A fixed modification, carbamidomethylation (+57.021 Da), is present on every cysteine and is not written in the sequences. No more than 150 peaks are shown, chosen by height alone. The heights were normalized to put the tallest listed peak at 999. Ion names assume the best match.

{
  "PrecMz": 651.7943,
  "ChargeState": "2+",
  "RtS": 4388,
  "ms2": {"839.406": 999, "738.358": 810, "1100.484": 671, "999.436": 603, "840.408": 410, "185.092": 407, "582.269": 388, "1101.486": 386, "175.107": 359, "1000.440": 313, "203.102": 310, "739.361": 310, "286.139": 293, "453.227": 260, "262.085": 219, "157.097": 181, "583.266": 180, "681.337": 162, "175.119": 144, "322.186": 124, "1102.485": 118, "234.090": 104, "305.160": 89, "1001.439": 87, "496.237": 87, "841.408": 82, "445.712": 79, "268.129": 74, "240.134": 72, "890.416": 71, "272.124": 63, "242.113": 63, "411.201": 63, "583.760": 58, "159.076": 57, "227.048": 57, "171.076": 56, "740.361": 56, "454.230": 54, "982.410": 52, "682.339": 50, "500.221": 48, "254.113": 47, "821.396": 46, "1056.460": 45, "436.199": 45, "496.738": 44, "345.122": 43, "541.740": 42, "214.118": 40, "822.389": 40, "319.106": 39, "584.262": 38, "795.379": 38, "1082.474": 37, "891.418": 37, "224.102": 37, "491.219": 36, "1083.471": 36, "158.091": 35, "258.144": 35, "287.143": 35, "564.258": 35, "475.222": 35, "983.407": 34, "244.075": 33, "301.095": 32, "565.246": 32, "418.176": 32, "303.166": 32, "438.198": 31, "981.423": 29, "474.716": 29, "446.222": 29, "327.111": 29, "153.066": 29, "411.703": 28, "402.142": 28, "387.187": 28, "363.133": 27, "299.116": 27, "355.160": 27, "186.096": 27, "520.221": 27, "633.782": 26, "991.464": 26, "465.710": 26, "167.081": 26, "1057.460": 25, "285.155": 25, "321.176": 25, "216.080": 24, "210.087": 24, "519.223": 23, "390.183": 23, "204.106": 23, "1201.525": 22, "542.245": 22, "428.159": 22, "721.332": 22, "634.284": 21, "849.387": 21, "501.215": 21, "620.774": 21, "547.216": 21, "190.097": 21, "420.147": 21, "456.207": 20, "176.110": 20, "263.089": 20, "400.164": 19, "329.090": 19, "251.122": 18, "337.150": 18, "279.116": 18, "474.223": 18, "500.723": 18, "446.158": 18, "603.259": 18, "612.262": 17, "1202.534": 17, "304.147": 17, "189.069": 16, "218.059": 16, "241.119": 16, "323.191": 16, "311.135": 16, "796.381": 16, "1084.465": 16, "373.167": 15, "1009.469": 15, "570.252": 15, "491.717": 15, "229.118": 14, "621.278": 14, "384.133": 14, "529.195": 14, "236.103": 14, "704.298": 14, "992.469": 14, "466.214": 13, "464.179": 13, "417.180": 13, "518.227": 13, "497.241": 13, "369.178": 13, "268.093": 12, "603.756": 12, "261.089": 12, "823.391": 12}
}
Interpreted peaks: 175.119: y1 +R, 322.186: y2 +F, 453.227: y3 +M, 582.269: y4 +E, 681.337: y5 +V, 738.358: y6 +G, 839.406: y7 +T, 999.436: y8 +C, 500.221: y8^2, 1100.484: y9 +T, 1201.525: y10 +T, 203.102: b2 +TT, 304.147: b3 +T, 464.179: b4 +C, 158.091: y1-NH3, 305.160: y2-NH3, 436.199: y3-NH3, 564.258: y4-H2O, 565.246: y4-NH3, 721.332: y6-NH3, 821.396: y7-H2O, 411.201: y7-H2O^2, 981.423: y8-H2O, 982.410: y8-NH3, 491.219: y8-H2O^2, 1082.474: y9-H2O, 541.740: y9-H2O^2, 185.092: b2-H2O, 286.139: b3-H2O, 547.216: b5-H2O, 175.107: a2, 157.097: internal-GV, 159.076: internal-TG, 229.118: internal-VE, 234.090: internal-TC-CO, 240.134: internal-TGV-H2O, 244.075: internal-TC-H2O, 251.122: internal-MF-CO, 258.144: internal-TGV, 261.089: internal-EM, 262.085: internal-TC, 279.116: internal-MF, 301.095: internal-CTG-H2O, 319.106: internal-CTG, 345.122: internal-TTC-H2O, 363.133: internal-TTC, 387.187: internal-TGVE, 417.180: internal-GVEM, 418.176: internal-CTGV, 176.110: a2 iso1, 186.096: b2-H2O iso1, 204.106: b2 iso1, 263.089: internal-TC iso1, 287.143: b3-H2O iso1, 323.191: y2 iso1, 411.703: y7-H2O^2 iso1, 454.230: y3 iso1, 491.717: y8-H2O^2 iso1, 500.723: y8^2 iso1, 542.245: y9-H2O^2 iso1, 682.339: y5 iso1, 739.361: y6 iso1, 740.361: y6 iso2, 840.408: y7 iso1, 841.408: y7 iso2, 983.407: y8-NH3 iso1, 1000.440: y8 iso1, 1001.439: y8 iso2, 1083.471: y9-H2O iso1, 1084.465: y9-H2O iso2, 1101.486: y9 iso1, 1102.485: y9 iso2, 1202.534: y10 iso1
Ranking:
* TTTCTGVEMFR - 0.99
Bonds covered: 10 of 10 | Protein: Elongation factor Tu (tuf1, Q5LMR5) | Position in protein: 250-260 | Measured neutral mass: 1301.574 Da

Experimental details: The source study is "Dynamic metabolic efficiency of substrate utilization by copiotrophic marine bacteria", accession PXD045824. Species in the dataset: Alteromonas macleodii and Ruegeria pomeroyi DSS-3. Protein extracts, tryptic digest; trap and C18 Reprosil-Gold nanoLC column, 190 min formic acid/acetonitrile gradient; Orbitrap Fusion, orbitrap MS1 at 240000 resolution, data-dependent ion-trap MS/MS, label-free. Experimental condition: strain: DSS-3; material: cells; medium: acetate. The protease used was trypsin. Spectra were acquired on Orbitrap Fusion.